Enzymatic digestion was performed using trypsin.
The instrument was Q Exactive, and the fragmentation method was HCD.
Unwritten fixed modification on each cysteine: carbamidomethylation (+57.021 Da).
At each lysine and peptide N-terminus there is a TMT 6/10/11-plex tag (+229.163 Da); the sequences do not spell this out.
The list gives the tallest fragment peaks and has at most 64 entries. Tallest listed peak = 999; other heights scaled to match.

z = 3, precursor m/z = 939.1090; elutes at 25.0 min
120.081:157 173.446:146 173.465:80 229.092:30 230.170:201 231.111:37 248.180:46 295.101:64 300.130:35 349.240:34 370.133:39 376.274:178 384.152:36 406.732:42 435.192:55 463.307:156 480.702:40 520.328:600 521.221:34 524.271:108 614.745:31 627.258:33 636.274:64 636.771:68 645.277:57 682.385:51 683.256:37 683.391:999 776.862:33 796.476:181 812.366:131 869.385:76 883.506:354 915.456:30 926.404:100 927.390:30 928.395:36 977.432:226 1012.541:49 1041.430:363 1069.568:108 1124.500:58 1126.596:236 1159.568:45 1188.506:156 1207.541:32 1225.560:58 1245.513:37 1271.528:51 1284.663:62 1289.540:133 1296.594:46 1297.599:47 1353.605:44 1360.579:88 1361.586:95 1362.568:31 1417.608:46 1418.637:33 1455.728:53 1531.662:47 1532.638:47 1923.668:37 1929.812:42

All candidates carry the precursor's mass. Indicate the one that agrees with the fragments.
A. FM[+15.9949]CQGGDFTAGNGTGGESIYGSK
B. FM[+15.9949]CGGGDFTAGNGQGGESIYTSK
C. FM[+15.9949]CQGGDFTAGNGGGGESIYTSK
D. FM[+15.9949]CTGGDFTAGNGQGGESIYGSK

A. The b and y ions that match come to 21 for A, 4 for B, 14 for C and 10 for D.

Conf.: very high
Interpreted peaks:
| m/z | ion |
|---|---|
| 376.274 | y1 |
| 463.307 | y2 |
| 520.328 | y3 |
| 683.391 | y4 |
| 796.476 | y5 |
| 883.506 | y6 |
| 1012.541 | y7 |
| 1069.568 | y8 |
| 1126.596 | y9 |
| 1284.663 | y11 |
| 1455.728 | y13 |
| 524.271 | b2 |
| 812.366 | b4 |
| 869.385 | b5 |
| 926.404 | b6 |
| 1041.430 | b7 |
| 1188.506 | b8 |
| 1289.540 | b9 |
| 1360.579 | b10 |
| 1417.608 | b11 |
| 1531.662 | b12 |
| 977.432 | b7-CH4SO |
| 1124.500 | b8-CH4SO |
| 1271.528 | b9-H2O |
| 1353.605 | b11-CH4SO |
| 349.240 | a1 |
| 229.092 | int GNG |
| 300.130 | int AGNG |
| 120.081 | F immonium |
| 230.170 | tag ion |
| 1361.586 | b10 M+1 |